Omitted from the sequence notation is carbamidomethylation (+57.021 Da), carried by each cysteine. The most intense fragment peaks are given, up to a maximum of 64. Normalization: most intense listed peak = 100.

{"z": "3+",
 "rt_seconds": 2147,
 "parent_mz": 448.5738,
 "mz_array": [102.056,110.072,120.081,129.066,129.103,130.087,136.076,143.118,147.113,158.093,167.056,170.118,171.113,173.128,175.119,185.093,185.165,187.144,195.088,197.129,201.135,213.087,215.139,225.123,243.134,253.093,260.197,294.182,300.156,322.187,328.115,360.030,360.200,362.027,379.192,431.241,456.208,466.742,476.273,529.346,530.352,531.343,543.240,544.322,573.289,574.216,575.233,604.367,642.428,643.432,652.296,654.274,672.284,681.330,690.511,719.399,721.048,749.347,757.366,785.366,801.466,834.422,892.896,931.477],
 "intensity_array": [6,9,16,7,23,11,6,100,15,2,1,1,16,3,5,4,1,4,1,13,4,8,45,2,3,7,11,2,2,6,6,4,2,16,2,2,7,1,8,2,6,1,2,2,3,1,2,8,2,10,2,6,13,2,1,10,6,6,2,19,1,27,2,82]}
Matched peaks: 147.113 (y_1 +K); 260.197 (y_2 +I); 476.273 (y_4 +SE); 604.367 (y_5 +K); 719.399 (y_6 +D); 360.200 (y_6^2+); 834.422 (y_7 +D); 931.477 (y_8 +P); 171.113 (b_2 +GI); 300.156 (b_3 +E); 129.103 (y_1-18); 130.087 (y_1-17); 143.118 (a_2); 185.093 (PD-28 internal); 213.087 (PD internal); 215.139 (IE-28 internal); 225.123 (IE-18 internal); 243.134 (IE internal); 328.115 (PDD internal); 456.208 (PDDK internal); 543.240 (PDDKS internal); 672.284 (PDDKSE internal); 102.056 (E immonium)
Possible sequences:
* GIEIPDDKSEIK (confidence 99%)
Modifications: none
Elemental formula: C58H98N14O22
Precursor mass error: +1.2 ppm
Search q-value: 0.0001
Protein's organism: Schistosoma mansoni
Order taken from the database: G1-I2, S9-E10

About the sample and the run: The sample was prepared from Schistosoma mansoni. Proteins were proteolysed with trypsin.